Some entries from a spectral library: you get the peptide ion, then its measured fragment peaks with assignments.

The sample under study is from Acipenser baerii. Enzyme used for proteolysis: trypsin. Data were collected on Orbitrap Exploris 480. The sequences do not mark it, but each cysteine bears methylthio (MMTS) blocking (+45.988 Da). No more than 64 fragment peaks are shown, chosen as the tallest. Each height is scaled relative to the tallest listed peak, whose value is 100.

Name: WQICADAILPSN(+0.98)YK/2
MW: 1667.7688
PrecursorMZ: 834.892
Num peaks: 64
104.053 4
132.081 5
136.075 2 imm(Y)
147.113 6 y1
159.091 76 imm(W)
170.060 27
181.061 4
185.110 2
187.087 8
193.096 3
204.113 29
215.118 6
221.082 6
225.101 4
242.150 2 internal-QI
251.102 2
257.184 5
259.135 7
262.150 9
287.150 7 a2
298.123 41
300.129 8
310.176 42 y2
315.145 64 b2
336.067 5 internal-CAD
352.133 3
366.180 4
371.191 4 internal-ADAI
383.207 2
407.112 14
413.197 5
428.229 9 b3
435.183 3
445.169 3
449.155 3 internal-ICAD
463.183 6 internal-PSN(+0.98)Y
492.194 5
512.234 6 y4
520.189 21
560.189 5
591.277 11 y5-H2O
605.278 4
609.288 100 y5
631.225 8
633.275 18
704.363 5 y6-H2O
722.373 30 y6
729.238 3
744.308 4
849.391 16
906.494 12 y8
914.534 4
947.416 3 b8
985.566 6
1021.517 10 y9
1056.599 5
1092.562 11 y10
1143.635 5
1200.660 23
1241.555 24 y11
1299.730 7
1354.640 25 y12
1464.684 3 y13-H2O
1465.685 6 y13-H2O 13C
Posterior probability: 99%

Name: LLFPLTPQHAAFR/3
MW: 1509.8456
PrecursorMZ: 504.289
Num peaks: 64
102.055 9
110.071 15 imm(H)
115.087 3
120.081 55 imm(F)
127.087 4
130.071 15
131.070 10
136.075 23
138.096 3
149.053 59
157.132 3
159.091 13
167.055 9
175.118 12 y1
183.149 21
190.275 3
199.180 37 a2
203.127 4
211.144 20
215.139 5
217.134 6
221.085 17
223.120 3
227.176 24 b2
235.108 12
244.165 37
247.108 28
250.100 3
257.174 15
260.193 4
263.103 7
265.118 15
275.103 7
282.051 33
286.144 3
289.113 3
293.114 4
293.191 73
299.061 29
301.059 8
312.192 10 internal-PLT
327.965 8
337.291 7
342.018 6
345.976 12
360.030 5
400.987 6
402.962 8
416.037 34
430.245 14
447.151 10
455.241 4 y8-H2O 2+
514.227 4
532.242 5
569.310 7 y10 2+
599.118 35
601.316 19 y5
715.376 21
729.384 7 y6
741.412 8
826.431 100 y7
927.478 18 y8
927.493 29
1137.620 10 y10
Posterior probability: 99%